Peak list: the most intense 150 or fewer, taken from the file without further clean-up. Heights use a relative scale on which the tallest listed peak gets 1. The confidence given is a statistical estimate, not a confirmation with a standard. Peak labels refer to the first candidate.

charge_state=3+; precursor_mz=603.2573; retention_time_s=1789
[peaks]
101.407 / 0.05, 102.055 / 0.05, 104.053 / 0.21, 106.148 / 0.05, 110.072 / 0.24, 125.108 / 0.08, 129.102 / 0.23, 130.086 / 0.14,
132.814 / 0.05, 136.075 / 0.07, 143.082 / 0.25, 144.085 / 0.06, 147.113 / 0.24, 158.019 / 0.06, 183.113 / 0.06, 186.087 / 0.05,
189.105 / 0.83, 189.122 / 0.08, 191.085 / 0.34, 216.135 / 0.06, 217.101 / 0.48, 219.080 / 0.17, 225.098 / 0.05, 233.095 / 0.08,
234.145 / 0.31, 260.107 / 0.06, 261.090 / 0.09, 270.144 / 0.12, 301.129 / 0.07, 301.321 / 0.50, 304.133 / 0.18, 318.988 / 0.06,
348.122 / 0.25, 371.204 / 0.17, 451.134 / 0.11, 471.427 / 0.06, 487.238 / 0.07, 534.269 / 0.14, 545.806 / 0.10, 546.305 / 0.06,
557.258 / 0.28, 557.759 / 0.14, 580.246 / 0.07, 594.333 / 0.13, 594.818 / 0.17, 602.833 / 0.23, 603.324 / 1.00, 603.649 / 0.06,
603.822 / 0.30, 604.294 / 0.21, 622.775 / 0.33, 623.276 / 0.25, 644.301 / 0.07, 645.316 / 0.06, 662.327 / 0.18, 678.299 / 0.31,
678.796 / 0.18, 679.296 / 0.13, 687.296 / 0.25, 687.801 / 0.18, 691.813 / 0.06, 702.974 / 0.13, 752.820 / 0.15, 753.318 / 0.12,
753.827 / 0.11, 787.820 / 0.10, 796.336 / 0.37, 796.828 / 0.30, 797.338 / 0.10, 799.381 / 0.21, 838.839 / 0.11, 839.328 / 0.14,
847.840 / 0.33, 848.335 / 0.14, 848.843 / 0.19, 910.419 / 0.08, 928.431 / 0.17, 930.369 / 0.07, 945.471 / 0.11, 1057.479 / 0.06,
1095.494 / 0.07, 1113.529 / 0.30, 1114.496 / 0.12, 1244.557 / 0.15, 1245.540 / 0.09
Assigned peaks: 147.113 [y1 +K], 234.145 [y2 +S], 371.204 [y3 +H], 534.269 [y4 +Y], 662.327 [y5 +Q], 799.381 [y6 +H], 928.431 [y7 +E], 557.258 [y9++ +GQ], 1244.557 [y10 +M], 622.775 [y10++], 687.296 [y11++ +E], 752.820 [y12++ +M], 796.336 [y13++ +S], 847.840 [y14++ +C], 217.101 [b2 +LC], 304.133 [b3 +S], 787.820 [b13++], 129.102 [y1-H2O], 130.086 [y1-NH3], 216.135 [y2-H2O], 910.419 [y7-H2O], 1095.494 [y9-H2O], 678.299 [y11-H2O++], 838.839 [y14-H2O++], 839.328 [y14-NH3++], 189.105 [a2], 186.087 [GQ internal], 191.085 [SM-CO internal], 219.080 [SM internal], 225.098 [HS internal], 233.095 [ME-CO internal], 261.090 [ME internal], 301.129 [YH internal], 348.122 [SME internal], 451.134 [CSME internal], 102.055 [Imm-E], 104.053 [Imm-M], 110.072 [Imm-H], 136.075 [Imm-Y], 557.759 [y9++ isotope], 623.276 [y10++ isotope], 678.796 [y11-H2O++ isotope], 679.296 [y11-H2O++ 2nd isotope], 687.801 [y11++ isotope], 753.318 [y12++ isotope], 848.335 [y14++ isotope], 848.843 [y14++ 2nd isotope]
Plausible peptides:
- LCSMEMGQEHQYHSK [confident, 99%]
Molecular formula: C74H114N22O25S3 | Matched intensity: 62% | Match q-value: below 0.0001 | Source protein: Calcium-dependent secretion activator 1 (Cadps, Q80TJ1) | Protein positions: 1153-1167 | Precursor neutral mass: 1806.750 Da | Order not fixed by the main ion series: G7-Q8

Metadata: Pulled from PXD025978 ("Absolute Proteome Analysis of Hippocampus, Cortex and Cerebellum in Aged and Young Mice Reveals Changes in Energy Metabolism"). Organism(s): Mus musculus. Conditions of this sample: strain: C57BL/10J; extract: SDS lysate, MED FASP LysC and trypsin digest. Peptides were produced with trypsin as the protease. The instrument in this experiment was Q Exactive HF; ions were fragmented by HCD.